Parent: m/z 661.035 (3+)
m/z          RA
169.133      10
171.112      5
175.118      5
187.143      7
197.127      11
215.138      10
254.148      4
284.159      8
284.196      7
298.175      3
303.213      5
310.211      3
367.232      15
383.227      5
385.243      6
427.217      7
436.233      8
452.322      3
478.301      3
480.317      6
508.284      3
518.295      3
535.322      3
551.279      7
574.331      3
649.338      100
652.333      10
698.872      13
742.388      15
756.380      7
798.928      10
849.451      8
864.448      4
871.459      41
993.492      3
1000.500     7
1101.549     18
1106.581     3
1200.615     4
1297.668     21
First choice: GILTISVPVTEPEAAAEKR
Match confidence: 0.99
Monoisotopic mass: 1980.0892 Da; Intensity explained: 88%; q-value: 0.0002; Order not fixed by the main ion series: G1-I2, P12-A14, A15-E17
Fragment matches:
175.118,y1+
303.213,y2+
574.331,y5+
871.459,y8+
436.233,y8++
1000.500,y9+
1101.549,y10+
551.279,y10++
1200.615,y11+
1297.668,y12+
649.338,y12++
698.872,y13++
742.388,y14++
798.928,y15++
849.451,y16++
171.112,b2+
284.196,b3+
385.243,b4+
367.232,b4-H2O+
480.317,b5-H2O+
169.133,int VP-CO
187.143,int LT-CO
197.127,int VP
215.138,int LT
284.159,int SVP
298.175,int PVT
383.227,int SVPV
427.217,int PVTE

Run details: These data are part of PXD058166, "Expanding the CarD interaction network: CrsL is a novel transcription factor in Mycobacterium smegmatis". Organism(s): Mycolicibacterium smegmatis. Recorded for this sample: material: cells; genotype: CarD-FLAG; treatment: anhydrotetracycline induction; dose: 1 ng/mL anhydrotetracycline; time: stationary phase (24 h); medium: Middlebrook 7H9 with 0.2% glycerol and 0.05% Tween 80; extract: anti-FLAG immunoprecipitation eluate. Protein cleavage by trypsin. The instrument in this experiment was Orbitrap Fusion Lumos; ions were fragmented by HCD.